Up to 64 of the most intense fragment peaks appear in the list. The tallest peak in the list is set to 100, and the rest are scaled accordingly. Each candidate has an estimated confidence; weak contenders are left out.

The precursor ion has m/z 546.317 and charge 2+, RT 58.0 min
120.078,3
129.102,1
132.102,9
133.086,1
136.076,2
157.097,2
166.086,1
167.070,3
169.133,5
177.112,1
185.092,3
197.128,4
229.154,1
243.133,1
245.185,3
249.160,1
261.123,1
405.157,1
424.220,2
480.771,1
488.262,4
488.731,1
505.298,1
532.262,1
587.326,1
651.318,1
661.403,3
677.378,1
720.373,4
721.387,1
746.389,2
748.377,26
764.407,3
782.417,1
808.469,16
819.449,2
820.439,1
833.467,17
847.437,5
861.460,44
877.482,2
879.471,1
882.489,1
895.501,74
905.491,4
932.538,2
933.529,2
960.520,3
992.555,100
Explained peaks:
y1 +L	132.102
y2 +L	245.185
y4 +PY	505.298
y5 +R	661.403
y6 +F	808.469
y7 +S	895.501
y8 +P	992.555
b2 +VP	197.128
b5 +SFR	587.326
b7 +PY	847.437
b7++	424.220
b8 +L	960.520
b8++	480.771
y7-H2O	877.482
y8-NH3++	488.262
a2	169.133
a7	819.449
a8	932.538
PS-CO internal	157.097
PS internal	185.092
PY internal	261.123
PSFRPY internal	748.377
immonium F	120.078
immonium Y	136.076
Candidate: VPSFRPYLL
Reliability: confident
Monoisotopic mass: 1090.6175 Da
Bonds covered: 7 of 8
Source protein: Integrator complex subunit 1 (INTS1, Q8N201)
Position in protein: 1653-1661

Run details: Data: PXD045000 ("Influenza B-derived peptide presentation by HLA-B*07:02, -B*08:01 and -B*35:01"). The sample comes from Homo sapiens. Experimental condition: strain: C1R.B*07:02; material: B-lymphoblastoid cells; genotype: transfected with HLA-B*07:02; treatment: uninfected; extract: HLA class I peptides immunopurified with W6/32 antibody; fraction: pool 2. Enzyme: none (no digestion step). These spectra were measured on Q Exactive.